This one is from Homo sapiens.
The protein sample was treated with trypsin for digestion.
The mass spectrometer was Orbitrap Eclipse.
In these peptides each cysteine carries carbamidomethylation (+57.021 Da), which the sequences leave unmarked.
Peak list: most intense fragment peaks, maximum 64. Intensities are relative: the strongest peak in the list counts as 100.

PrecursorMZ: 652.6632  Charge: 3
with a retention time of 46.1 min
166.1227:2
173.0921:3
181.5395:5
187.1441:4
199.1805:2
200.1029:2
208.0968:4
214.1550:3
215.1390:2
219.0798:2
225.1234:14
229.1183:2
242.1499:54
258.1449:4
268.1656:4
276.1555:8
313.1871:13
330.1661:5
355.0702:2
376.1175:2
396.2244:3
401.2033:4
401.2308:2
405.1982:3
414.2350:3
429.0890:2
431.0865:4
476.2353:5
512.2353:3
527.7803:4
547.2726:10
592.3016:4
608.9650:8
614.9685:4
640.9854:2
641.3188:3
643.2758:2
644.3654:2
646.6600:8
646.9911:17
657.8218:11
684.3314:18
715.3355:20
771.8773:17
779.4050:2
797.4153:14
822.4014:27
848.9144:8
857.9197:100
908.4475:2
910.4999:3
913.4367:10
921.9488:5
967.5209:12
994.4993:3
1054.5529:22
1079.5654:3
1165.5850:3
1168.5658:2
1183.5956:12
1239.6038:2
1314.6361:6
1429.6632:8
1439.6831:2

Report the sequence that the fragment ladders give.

The uncharged mass of the precursor at m/z 652.6632 (3+) is 1954.968 Da.

y fragments, read from the C-terminus, starting with one water and one proton (19.018):
y2 276.1555: +257.1377 = a gap that fits E + K, or R + T (order open)
y3 405.1982: +129.0427 = E
y4 476.2353: +71.0371 = A
y5 547.2726: +71.0373 = A
y6 684.3314: +137.0588 = H
y7 797.4153: +113.0839 = L/I
y8 910.4999: +113.0846 = L/I
y9 967.5209: +57.0210 = G
y10 1054.5529: +87.0320 = S
y11 1183.5956: +129.0427 = a mass that would fit E
y12 1314.6361: +131.0405 = M
y13 1429.6632: +115.0271 = D
Going from the last y ion to the whole peptide (MH+): 526.31 = a gap of unknown composition

Reading the b ions from the N-terminus, with a proton (1.007) as the start:
b2 242.1499: +241.1426 = a gap that fits L/I + Q (order open)
b3 313.1871: +71.0372 = A
b4 414.2350: +101.0479 = T

Across the two ladders, b 414.2350 to the complement of y 1429.6632: 113.08 = L/I

Sequence with mass gaps: [241.1426 Da]ATLDM[129.0427 Da]SGLLHAAE[257.1377 Da]. Leu and Ile weigh the same, so both are written L.

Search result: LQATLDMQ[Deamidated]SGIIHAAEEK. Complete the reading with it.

241.1426: LQ, 241.143 by calculation
129.0427: Q[Deamidated], 129.043 by calculation
257.1377: EK, 257.138 by calculation
Calculated mass 1954.967 Da; observed 1954.968 Da.

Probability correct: 99%
Fragment assignments:
- 857.9197: y_16^2
- 242.1499: b_2
- 822.4014: y_15^2
- 1054.5529: y_10
- 715.3355: y_13^2
- 684.3314: y_6
- 771.8773: y_14^2
- 646.9911: parent-17^3
- 225.1234: b_2-17
- 797.4153: y_7
- 313.1871: b_3
- 1183.5956: y_11
- 967.5209: y_9
- 657.8218: y_12^2
- 547.2726: y_5
- 913.4367: y_17-17^2
- 848.9144: y_16-18^2
- 1429.6632: y_13
- 276.1555: y_2
- 646.6600: parent-18^3
- 1314.6361: y_12
- 476.2353: y_4
- 921.9488: y_17^2
- 330.1661: internal-TLD
- 401.2033: internal-ATLD
- 527.7803: y_10^2
- 592.3016: y_11^2
- 614.9685: y_17^3
- 258.1449: y_2-18
- 187.1441: internal-TL-28
- 414.2350: b_4
- 214.1550: a_2
- 396.2244: b_4-18
- 910.4999: y_8
- 173.0921: internal-AT
- 1165.5850: y_11-18
- 405.1982: y_3
- 215.1390: internal-TL
- 229.1183: internal-LD
- 376.1175: internal-DMQ[Deamidated]
- 779.4050: y_7-18
- 200.1029: internal-QA